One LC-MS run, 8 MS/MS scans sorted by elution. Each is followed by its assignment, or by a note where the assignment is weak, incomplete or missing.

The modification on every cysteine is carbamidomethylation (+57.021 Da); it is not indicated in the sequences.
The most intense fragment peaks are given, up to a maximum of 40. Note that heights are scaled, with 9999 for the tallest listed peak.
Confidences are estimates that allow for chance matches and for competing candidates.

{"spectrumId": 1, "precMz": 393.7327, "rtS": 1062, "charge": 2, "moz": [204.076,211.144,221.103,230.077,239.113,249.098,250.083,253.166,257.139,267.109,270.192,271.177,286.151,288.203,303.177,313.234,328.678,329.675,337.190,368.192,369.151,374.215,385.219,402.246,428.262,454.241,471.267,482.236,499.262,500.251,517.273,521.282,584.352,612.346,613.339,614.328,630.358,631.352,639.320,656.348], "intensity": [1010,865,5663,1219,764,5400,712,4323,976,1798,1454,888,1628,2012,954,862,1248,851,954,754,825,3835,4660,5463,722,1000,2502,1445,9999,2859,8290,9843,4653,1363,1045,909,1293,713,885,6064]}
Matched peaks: y2 +LR = 288.20, y5 +GGD = 517.27, y6 2+ +R = 337.19, b2 +LR = 270.19, b5 +GGD = 499.26, b6 +L = 612.35, y2-NH3 = 271.18, y5-NH3 = 500.25, y6-NH3 = 656.35, y6-NH3 2+ = 328.68, b2-NH3 = 253.17, b5-NH3 = 482.24, a5 = 471.27, a6 = 584.35, prec-NH3 2+ = 385.22, internal GGD = 230.08
Candidate: LRGGDLR
How sure: 0.75
Other contenders: none of these 0.25

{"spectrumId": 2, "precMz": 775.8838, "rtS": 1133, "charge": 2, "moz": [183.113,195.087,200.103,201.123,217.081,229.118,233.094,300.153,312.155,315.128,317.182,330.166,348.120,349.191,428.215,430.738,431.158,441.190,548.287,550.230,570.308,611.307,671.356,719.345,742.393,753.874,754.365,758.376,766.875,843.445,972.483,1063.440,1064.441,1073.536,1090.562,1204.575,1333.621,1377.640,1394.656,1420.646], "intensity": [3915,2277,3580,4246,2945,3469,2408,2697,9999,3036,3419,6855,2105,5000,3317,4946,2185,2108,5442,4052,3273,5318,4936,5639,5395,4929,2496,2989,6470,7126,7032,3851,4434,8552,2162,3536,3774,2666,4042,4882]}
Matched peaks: y7 2+ = 430.74, y9 +TE = 1090.56, y10 2+ +M = 611.31, y12 2+ +SE = 719.35, b2 +IS = 201.12, b3 +E = 330.17, y4-NH3 = 570.31, y5-NH3 = 671.36, y6-NH3 = 742.39, y7-NH3 = 843.45, y8-NH3 = 972.48, y9-NH3 = 1073.54, y10-NH3 = 1204.58, y11-NH3 = 1333.62, y12-NH3 = 1420.65, b2-H2O = 183.11, b3-H2O = 312.16, prec-H2O 2+ = 766.88, internal SE = 217.08, internal MT = 233.09, internal SEM = 348.12
Candidate: ISEMTETATQQRR
How sure: 0.90
PTMs: none
Calculated monoisotopic mass: 1549.7519 Da
Bond coverage: 5 of 12
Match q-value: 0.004
Taxon: Leishmania mexicana
Residues whose order the peaks leave open: T5-E6, T7-R13

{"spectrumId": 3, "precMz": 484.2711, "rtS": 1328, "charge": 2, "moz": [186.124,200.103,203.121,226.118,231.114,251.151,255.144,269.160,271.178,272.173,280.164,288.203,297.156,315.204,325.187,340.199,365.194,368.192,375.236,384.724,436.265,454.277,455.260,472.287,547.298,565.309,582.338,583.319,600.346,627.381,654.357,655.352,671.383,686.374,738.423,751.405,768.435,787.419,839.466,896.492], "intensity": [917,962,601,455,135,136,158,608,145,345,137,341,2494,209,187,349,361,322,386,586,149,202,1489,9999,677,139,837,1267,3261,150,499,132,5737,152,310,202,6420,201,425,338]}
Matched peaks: y5 = 655.35, y6 +L = 768.44, y6 2+ = 384.72, y7 +A = 839.47, b2 +QA = 200.10, y6-NH3 = 751.41
Candidate: QALKEHNK
How sure: 0.35
Other contenders: none of these 0.65

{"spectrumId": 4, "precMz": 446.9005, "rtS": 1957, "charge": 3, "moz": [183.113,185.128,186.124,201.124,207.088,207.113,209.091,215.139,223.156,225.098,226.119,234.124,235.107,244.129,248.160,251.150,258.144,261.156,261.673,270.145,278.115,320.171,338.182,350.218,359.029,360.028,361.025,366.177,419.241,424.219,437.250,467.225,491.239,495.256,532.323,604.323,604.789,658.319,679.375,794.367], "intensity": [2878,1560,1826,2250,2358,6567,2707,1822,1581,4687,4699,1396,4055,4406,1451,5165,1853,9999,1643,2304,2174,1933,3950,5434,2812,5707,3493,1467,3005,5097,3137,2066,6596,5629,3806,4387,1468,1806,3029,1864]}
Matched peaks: y2 +TK = 248.16, y10-NH3 2+ = 604.79
Candidate: LNGLFRETCTK
How sure: 0.40
Other contenders: none of these 0.60

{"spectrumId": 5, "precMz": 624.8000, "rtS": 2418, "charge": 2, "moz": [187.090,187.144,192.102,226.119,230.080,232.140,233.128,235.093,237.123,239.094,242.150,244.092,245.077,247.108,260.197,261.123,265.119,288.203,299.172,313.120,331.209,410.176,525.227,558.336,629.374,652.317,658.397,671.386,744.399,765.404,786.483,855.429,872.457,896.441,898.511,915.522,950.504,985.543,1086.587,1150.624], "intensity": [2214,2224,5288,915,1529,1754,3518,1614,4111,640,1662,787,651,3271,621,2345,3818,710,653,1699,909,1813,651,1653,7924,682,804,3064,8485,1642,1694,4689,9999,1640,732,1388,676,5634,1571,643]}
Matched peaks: none made
Candidate: unassigned

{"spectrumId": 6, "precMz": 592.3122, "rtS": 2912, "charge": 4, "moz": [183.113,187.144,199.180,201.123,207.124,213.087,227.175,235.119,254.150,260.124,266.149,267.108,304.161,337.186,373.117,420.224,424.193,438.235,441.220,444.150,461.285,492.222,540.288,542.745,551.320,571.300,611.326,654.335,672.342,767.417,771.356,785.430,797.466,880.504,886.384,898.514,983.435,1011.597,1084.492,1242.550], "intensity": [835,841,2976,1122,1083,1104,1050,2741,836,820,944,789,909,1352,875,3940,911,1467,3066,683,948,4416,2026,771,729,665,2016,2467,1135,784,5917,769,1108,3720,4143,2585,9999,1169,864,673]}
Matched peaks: none made
Candidate: no peptide assigned

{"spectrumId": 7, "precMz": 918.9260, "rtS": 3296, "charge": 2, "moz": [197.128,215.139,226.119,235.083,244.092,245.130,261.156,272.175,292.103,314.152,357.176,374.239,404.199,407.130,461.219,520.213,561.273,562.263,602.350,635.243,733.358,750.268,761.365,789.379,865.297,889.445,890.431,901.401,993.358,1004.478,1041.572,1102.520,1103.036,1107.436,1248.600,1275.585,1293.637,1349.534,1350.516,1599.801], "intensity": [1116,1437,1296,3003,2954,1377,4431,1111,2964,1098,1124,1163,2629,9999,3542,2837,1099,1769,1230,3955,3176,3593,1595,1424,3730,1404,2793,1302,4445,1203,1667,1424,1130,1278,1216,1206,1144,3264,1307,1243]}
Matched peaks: none made
Candidate: no peptide assigned

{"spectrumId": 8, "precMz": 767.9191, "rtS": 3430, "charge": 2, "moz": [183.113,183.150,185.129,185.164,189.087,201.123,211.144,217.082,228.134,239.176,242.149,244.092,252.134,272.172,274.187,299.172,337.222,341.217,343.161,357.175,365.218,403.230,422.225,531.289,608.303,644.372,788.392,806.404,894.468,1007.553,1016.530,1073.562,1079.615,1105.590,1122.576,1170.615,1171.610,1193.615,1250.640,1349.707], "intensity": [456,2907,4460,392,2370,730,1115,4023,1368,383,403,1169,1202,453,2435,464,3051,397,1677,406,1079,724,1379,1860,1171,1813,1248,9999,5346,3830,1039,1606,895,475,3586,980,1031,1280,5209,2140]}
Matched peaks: none made
Candidate: no confident match
Some peaks fit a peptide that may have been co-isolated: AIVGADLSYIQEVR, 2+, precursor 767.42. Ions: b2 = 185.13, y2 = 274.19, b4 = 341.22, y3 = 403.23, y4 = 531.29, y5 = 644.37, y7 = 894.47, y8 = 1007.55, y9 = 1122.58, y10 = 1193.62, y11 = 1250.64, y12 = 1349.71

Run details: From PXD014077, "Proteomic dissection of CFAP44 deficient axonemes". Species sampled: Leishmania mexicana MHOM/GT/2001/U1103. The study asks how loss of the axonemal protein CFAP44 changes the protein composition of the Leishmania mexicana flagellar axoneme. Flagellar skeletons were purified from CFAP44 knockout promastigotes and the parental Cas9 T7 line and compared by label-free quantitative proteomics. Recorded for this sample: strain: MHOM/GT/2001/U1103 Cas9 T7; material: flagellar skeletons (axonemes) of promastigotes; genotype: parental (Cas9 T7); extract: detergent- and salt-insoluble flagellar skeleton fraction. The proteins were cleaved with trypsin. Note that the data were acquired on Q Exactive with HCD fragmentation.